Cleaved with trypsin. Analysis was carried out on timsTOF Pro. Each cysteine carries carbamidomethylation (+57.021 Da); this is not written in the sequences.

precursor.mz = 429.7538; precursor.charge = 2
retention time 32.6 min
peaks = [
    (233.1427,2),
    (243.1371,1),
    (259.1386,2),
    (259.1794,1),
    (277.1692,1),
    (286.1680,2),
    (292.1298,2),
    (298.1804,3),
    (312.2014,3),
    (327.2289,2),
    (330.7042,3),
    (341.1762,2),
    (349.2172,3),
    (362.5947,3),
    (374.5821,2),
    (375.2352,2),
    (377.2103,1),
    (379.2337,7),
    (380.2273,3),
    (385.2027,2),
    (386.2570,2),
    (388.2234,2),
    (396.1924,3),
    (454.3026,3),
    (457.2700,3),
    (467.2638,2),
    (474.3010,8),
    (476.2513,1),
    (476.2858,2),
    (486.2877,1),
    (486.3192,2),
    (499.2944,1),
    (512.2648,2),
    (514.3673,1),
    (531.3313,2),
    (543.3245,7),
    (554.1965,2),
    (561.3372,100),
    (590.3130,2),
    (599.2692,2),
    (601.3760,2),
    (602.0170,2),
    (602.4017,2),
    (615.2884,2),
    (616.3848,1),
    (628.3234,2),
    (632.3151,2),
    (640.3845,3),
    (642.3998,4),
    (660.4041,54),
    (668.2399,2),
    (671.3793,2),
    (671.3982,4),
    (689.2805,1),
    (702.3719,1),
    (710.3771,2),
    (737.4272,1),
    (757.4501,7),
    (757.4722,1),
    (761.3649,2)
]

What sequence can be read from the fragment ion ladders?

Charge 2+ and m/z 429.7538 put the neutral mass of the precursor at 857.493 Da.

Reading the y ions from the C-terminus, with water plus a proton (19.018) as the start:
y(n) 375.2352: +356.2174 = residues not identified by this step
y(n) 474.3010: +99.0658 = V
y(n) 561.3372: +87.0362 = S
y(n) 660.4041: +99.0669 = V
y(n) 757.4501: +97.0460 = P
How far from the last y ion to MH+? 101.05 = T

b series from the N-terminal end, starting value H+ (1.007):
b(n) 298.1804: +297.1731 = residues not identified by this step
b(n) 385.2027: +87.0223 = S

Partial sequence: TPVSV[356.2174 Da].

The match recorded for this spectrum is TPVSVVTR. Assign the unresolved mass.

356.2174 = VTR (calculated 356.217)
Calculated mass 857.497 Da; observed 857.493 Da.

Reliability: 98%
Peaks accounted for:
ion	m/z
y3 +VTR	375.2352
y4 +V	474.3010
y5 +S	561.3372
y6 +V	660.4041
y6²⁺	330.7042
y7 +P	757.4501
y7²⁺	379.2337
b3 +TPV	298.1804
b4 +S	385.2027
y2-NH3	259.1386
y4-NH3	457.2700
y5-H2O	543.3245
y6-H2O	642.3998